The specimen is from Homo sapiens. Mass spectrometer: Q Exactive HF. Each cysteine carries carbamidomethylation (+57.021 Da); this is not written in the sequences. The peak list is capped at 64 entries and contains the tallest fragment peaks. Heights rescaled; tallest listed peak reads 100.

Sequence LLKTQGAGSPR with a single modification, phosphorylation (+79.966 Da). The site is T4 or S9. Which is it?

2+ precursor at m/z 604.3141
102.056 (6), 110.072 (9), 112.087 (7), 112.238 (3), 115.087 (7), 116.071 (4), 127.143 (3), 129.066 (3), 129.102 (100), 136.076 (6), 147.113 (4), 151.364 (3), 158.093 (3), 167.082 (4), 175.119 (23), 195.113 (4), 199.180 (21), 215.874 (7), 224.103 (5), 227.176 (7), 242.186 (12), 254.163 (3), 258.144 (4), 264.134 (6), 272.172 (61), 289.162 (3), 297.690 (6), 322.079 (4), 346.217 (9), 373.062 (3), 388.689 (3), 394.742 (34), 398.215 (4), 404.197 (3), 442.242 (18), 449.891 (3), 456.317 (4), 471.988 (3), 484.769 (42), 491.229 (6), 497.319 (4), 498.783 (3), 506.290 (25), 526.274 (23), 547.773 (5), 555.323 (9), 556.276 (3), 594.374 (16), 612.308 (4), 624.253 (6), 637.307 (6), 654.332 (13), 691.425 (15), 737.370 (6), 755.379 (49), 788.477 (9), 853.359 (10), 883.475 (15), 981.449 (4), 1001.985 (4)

The fragment evidence, b4 at 456.317 and y6 at 624.253, agrees with S9 but not with T4. site: S9 | peptide: LLKTQGAGS(+79.97)PR.

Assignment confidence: 0.99
Ion assignments: 175.119 y1 | 272.172 y2 | 624.253 y6 | 853.359 y8 | 981.449 y9 | 491.229 y9^2+ | 547.773 y10^2+ | 227.176 b2 | 456.317 b4 | 158.093 y1-17 | 254.163 y2-18 | 398.215 y4-98 | 526.274 y6-98 | 654.332 y7-98 | 755.379 y8-98 | 883.475 y9-98 | 442.242 y9-98^2+ | 498.783 y10-98^2+ | 199.180 a2 | 555.323 precursor-98^2+ | 129.066 internal-GA | 242.186 internal-LK | 322.079 internal-GS(+79.97)P | 112.087 immonium R-17